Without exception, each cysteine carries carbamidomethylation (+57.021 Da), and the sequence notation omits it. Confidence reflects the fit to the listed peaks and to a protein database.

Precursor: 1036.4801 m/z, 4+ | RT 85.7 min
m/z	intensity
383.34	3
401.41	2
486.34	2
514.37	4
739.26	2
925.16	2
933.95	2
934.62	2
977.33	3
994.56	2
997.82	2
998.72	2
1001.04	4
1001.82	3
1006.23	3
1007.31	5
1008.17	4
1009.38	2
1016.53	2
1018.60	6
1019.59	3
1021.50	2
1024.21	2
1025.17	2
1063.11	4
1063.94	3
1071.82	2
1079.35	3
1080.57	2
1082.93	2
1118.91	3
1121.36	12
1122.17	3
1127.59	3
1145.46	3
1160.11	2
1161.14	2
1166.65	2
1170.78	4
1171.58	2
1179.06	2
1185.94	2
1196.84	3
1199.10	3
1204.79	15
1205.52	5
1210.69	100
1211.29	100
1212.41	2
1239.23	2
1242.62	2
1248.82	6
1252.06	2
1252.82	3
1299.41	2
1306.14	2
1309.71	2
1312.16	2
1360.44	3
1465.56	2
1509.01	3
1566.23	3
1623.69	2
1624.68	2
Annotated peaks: 933.95 y15^2 | 1121.36 y18^2 +VQF | 1170.78 y19^2 +V | 1252.06 y20^2 +Y | 1309.71 y21^2 +D | 1210.69 y31^3 | 401.41 b3 +LTW | 1001.04 b18^2
Interpretation: LTWIPGDDNNSPITDYVVQFEEDQFQPGVWHDHSR selected as M+1
How sure: 35%
Other candidates: LTWIPGDDNN[Deamidated]SPITDYVVQFEEDQFQPGVWHDHSR, probability 20%; LTWIPGDDNNSPITDYVVQ[Deamidated]FEEDQFQPGVWHDHSR, probability 15%; LTWIPGDDN[Deamidated]NSPITDYVVQFEEDQFQPGVWHDHSR, probability 5%
Neutral mass: 4141.891 Da (M+1 peak)

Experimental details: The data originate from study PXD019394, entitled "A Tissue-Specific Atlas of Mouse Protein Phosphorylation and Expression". Organism(s): Mus musculus. Tissue protein extracts separated by SDS-PAGE (65 µg), gel slices digested in-gel with trypsin; phosphopeptides enriched by SCX fractionation and IMAC; LC-MS/MS on LTQ-Velos-Orbitrap. The peptides come from proteins digested with trypsin. The experiment used CID for fragmentation. Low-resolution MS/MS; allow 0.5 m/z on fragment masses.